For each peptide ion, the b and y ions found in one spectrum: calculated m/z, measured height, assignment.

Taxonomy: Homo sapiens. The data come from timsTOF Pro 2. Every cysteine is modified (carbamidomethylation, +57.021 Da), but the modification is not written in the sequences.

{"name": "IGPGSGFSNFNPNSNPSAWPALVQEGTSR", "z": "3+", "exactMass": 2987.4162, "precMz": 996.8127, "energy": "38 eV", "data": {"529.285": [100, "y10^2"], "677.321": [75, "y6"], "363.199": [71, "y3"], "622.325": [70, "y11^2"], "749.886": [66, "y14^2"], "817.384": [63, "b9"], "776.390": [50, "y7"], "262.151": [48, "y2"], "1012.993": [47, "y19^2"], "420.220": [47, "y4"], "960.511": [44, "y9"], "1490.666": [43, "b15"], "1057.564": [42, "y10"], "889.474": [39, "y8"], "1078.495": [34, "b11"], "1498.765": [31, "y14"], "1243.643": [31, "y11"]}}

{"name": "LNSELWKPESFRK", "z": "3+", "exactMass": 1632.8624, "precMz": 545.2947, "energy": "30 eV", "data": {"315.166": [100, "b3"], "703.875": [95, "y11^2"], "382.208": [95, "y6^2"], "595.838": [72, "y9^2"], "228.134": [70, "b2"], "666.357": [59, "y5"], "763.410": [56, "y6"], "891.505": [44, "y7"], "1077.584": [40, "y8"]}}

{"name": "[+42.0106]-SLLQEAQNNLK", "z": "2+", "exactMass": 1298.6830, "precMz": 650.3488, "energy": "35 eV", "data": {"1057.564": [100, "y9"], "1040.501": [21, "b9"], "926.458": [13, "b8"], "944.480": [13, "y8"], "812.415": [12, "b7"], "816.421": [12, "y7"], "1170.648": [8, "y10"]}}

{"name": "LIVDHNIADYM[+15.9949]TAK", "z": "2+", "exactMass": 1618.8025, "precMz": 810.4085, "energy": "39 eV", "data": {"1042.487": [100, "y9"], "441.271": [91, "b4"], "578.330": [80, "b5"], "466.233": [72, "y4"], "815.360": [68, "y7"], "629.296": [67, "y5"], "692.373": [62, "b6"], "805.457": [56, "b7"], "744.323": [54, "y6"], "876.494": [46, "b8"], "991.521": [44, "b9"], "928.444": [36, "y8"]}}

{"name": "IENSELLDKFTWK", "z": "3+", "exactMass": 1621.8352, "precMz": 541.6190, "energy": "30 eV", "data": {"690.862": [100, "y11^2"], "755.383": [72, "y12^2"], "937.514": [62, "y7"], "633.840": [49, "y10^2"], "824.430": [43, "y6"], "434.240": [32, "y3"], "444.209": [30, "b4"], "581.308": [25, "y4"], "709.403": [24, "y5"], "573.251": [18, "b5"], "590.324": [3, "y9^2"]}}

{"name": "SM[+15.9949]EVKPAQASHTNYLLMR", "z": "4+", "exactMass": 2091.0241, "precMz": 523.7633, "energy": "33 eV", "data": {"603.308": [100, "y10^2"], "751.383": [98, "y13^2"], "699.328": [84, "b13^2"], "532.328": [77, "y4"], "695.391": [77, "y5"], "419.243": [77, "y3"], "235.075": [67, "b2"], "1047.540": [67, "y8"], "1205.609": [66, "y10"], "667.338": [49, "y11^2"], "306.159": [45, "y2"], "1134.572": [41, "y9"], "910.482": [36, "y7"], "1045.498": [30, "b10"], "809.434": [27, "y6"]}}

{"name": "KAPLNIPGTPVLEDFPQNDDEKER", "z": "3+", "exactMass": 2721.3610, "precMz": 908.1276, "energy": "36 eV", "data": {"892.525": [100, "b9"], "1043.490": [99, "y18^2"], "676.326": [97, "y5"], "565.757": [95, "y9^2"], "639.291": [82, "y10^2"], "637.403": [60, "b6"], "1521.645": [56, "y12"], "905.396": [54, "y7"], "1130.507": [40, "y9"], "1157.053": [22, "y20^2"], "909.493": [7, "b17^2"]}}

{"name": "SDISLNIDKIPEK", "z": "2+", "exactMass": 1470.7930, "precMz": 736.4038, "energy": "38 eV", "data": {"403.182": [100, "b4"], "373.208": [68, "y3"], "486.292": [58, "y4"], "956.541": [58, "y8"], "729.414": [55, "y6"], "743.393": [51, "b7"], "858.420": [49, "b8"], "630.309": [48, "b6"], "1069.625": [48, "y9"], "1099.599": [44, "b10"], "614.387": [25, "y5"], "842.498": [22, "y7"], "1325.695": [17, "b12"]}}

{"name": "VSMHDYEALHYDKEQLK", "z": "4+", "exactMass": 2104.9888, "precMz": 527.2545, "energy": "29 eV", "data": {"530.775": [100, "y8^2"], "587.317": [93, "y9^2"], "768.888": [85, "y12^2"], "923.483": [79, "y7"], "455.207": [54, "b4"], "733.297": [53, "b6"], "645.393": [37, "y5"], "894.931": [30, "y14^2"]}}

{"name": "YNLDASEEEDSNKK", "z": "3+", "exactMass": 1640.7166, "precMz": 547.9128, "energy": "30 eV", "data": {"626.270": [100, "y11^2"], "476.283": [73, "y4"], "748.313": [60, "b13^2"], "1065.469": [55, "y9"], "664.294": [53, "b6"], "389.251": [49, "y3"], "720.352": [43, "y6"], "793.336": [40, "b7"], "849.395": [37, "y7"], "1136.507": [32, "y10"]}}

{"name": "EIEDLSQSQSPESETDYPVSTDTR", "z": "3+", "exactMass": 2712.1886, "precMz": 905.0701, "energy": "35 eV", "data": {"775.394": [100, "y7"], "577.770": [76, "y10^2"], "388.201": [75, "y7^2"], "1053.485": [54, "y9"], "579.273": [47, "y5"], "1154.532": [47, "y10"], "600.288": [44, "b5"], "492.241": [42, "y4"], "815.378": [28, "b7"], "1117.501": [25, "b10"]}}

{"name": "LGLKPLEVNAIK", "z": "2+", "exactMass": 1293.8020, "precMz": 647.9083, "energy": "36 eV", "data": {"412.292": [100, "b4"], "883.525": [88, "y8"], "284.197": [80, "b3"], "964.583": [79, "b9"], "260.197": [78, "y2"], "509.345": [70, "b5"], "1035.620": [63, "b10"], "751.471": [62, "b7"], "850.540": [62, "b8"], "622.429": [58, "b6"], "786.472": [56, "y7"], "673.388": [54, "y6"], "544.345": [44, "y5"], "1011.620": [44, "y9"], "445.277": [40, "y4"], "1148.704": [24, "b11"]}}

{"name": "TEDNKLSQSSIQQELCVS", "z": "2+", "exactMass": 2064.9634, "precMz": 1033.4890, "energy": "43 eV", "data": {"701.346": [100, "b6"], "588.262": [92, "b5"], "365.149": [91, "y3"], "1459.702": [86, "b13"], "735.334": [82, "y6"], "916.437": [67, "b8"], "607.276": [55, "y5"], "1003.469": [55, "b9"], "788.378": [39, "b7"], "478.233": [38, "y4"], "1203.585": [35, "b11"]}}